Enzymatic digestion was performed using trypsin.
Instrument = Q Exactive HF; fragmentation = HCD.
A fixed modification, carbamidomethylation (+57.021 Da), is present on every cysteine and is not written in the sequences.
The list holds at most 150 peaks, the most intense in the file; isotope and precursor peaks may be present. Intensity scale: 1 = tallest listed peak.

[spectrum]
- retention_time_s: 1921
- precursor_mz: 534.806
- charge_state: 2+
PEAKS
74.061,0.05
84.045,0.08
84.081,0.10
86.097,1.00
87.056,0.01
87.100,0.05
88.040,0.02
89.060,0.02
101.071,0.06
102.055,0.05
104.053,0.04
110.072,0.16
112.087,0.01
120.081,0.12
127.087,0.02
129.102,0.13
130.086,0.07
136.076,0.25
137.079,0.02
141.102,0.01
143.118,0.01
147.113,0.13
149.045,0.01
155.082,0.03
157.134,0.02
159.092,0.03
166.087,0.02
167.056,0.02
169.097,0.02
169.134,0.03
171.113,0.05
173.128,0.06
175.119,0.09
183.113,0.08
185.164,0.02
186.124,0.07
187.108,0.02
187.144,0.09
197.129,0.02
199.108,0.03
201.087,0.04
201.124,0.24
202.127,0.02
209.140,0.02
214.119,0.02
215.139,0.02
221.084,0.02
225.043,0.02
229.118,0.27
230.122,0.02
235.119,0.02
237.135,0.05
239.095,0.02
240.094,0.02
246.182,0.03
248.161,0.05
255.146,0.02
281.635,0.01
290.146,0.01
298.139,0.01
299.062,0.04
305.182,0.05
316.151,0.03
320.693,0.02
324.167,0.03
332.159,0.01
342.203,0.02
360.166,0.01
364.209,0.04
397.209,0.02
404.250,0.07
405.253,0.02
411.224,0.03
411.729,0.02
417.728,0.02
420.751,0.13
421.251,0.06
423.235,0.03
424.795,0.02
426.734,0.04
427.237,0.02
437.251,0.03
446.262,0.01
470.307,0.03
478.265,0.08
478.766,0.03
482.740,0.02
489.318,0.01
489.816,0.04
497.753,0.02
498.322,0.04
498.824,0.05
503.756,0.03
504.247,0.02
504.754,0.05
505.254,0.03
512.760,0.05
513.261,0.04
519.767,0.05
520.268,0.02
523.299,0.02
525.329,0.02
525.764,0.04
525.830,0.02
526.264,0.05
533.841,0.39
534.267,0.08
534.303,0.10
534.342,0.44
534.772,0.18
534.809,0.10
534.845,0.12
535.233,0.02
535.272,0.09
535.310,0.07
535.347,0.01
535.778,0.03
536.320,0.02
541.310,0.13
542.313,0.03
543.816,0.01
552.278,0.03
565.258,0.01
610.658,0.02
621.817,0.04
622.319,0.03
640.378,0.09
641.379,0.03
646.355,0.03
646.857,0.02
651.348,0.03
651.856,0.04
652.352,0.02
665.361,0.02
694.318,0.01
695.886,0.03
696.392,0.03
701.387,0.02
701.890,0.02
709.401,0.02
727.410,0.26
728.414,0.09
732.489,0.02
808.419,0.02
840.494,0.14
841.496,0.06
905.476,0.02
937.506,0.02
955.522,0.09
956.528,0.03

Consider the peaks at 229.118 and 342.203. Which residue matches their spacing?
Observed difference: 113.085. Matching residue: leucine or isoleucine (L/I). Residue mass: 113.084.

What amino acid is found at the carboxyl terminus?
K, lysine.

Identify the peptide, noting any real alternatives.
LDLSVHVGTK
Probability: 99%

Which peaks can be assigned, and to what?
imm. L/I: 86.097
b2: 229.118
y7: 727.410
a2: 201.124
imm. H: 110.072
y8: 840.494
y5: 541.310
y1-H2O: 129.102
y1: 147.113
y8²⁺: 420.751
p²⁺: 534.809
imm. K-NH3: 84.081
y9: 955.522
y7+i: 728.414
y6: 640.378
y9²⁺: 478.265
y4: 404.250
y1-NH3: 130.086
y8+i: 841.496
y8²⁺+i: 421.251
y3: 305.182
imm. T: 74.061
imm. L/I+i: 87.100
y2: 248.161
internal VH: 237.135
y7²⁺: 364.209
y9+i: 956.528
y9²⁺+i: 478.766
y6+i: 641.379
internal SVHV: 423.235
y5+i: 542.313
internal LSVH: 437.251
internal DLS: 316.151
internal SVH: 324.167
a2+i: 202.127
y6²⁺: 320.693
internal VH-CO: 209.140
b2+i: 230.122
b3: 342.203
imm. D: 88.040
y9-H2O: 937.506
internal SV: 187.108
y4+i: 405.253
y5-H2O: 523.299
internal SV-H2O: 169.097
b6: 665.361
y7-H2O: 709.401
internal DLS-H2O: 298.139

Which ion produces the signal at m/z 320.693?
Identity of m/z 320.693: y6²⁺ - the last 6 residues (VHVGTK), charge 2+.